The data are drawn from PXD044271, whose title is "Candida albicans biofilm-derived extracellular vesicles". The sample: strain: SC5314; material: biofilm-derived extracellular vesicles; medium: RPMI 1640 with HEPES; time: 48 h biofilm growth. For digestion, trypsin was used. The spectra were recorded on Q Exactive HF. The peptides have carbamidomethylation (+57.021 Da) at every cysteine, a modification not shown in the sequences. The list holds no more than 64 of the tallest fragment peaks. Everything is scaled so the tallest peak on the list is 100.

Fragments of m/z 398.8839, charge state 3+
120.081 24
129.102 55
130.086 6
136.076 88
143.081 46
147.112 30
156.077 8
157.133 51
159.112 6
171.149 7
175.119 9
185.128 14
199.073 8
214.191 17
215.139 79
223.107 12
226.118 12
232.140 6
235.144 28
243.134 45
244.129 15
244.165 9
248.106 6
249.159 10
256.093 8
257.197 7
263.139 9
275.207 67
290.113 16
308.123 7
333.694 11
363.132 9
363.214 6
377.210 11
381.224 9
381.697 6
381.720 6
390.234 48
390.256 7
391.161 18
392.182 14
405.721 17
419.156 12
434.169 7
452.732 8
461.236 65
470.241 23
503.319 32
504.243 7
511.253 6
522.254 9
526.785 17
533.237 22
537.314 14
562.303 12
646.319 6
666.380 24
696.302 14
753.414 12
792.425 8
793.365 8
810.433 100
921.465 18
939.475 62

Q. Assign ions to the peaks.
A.
147.11,y1
275.21,y2
390.23,y3
503.32,y4
666.38,y5
333.69,y5(2+)
753.41,y6
377.21,y6(2+)
810.43,y7
405.72,y7(2+)
939.48,y8
470.24,y8(2+)
526.79,y9(2+)
562.30,y10(2+)
143.08,b2
129.10,y1-H2O
130.09,y1-NH3
257.20,y2-H2O
792.43,y7-H2O
921.47,y8-H2O
461.24,y8-H2O(2+)
511.25,b6-H2O
157.13,int(AI-CO)
185.13,int(AI)
215.14,int(IE-CO)
243.13,int(IE)
244.13,int(DK)
290.11,int(GSY-H2O)
308.12,int(GSY)
392.18,int(YID)
136.08,imm(Y)

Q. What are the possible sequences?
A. AAIEGSYIDKK, 99%

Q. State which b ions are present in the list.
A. b2.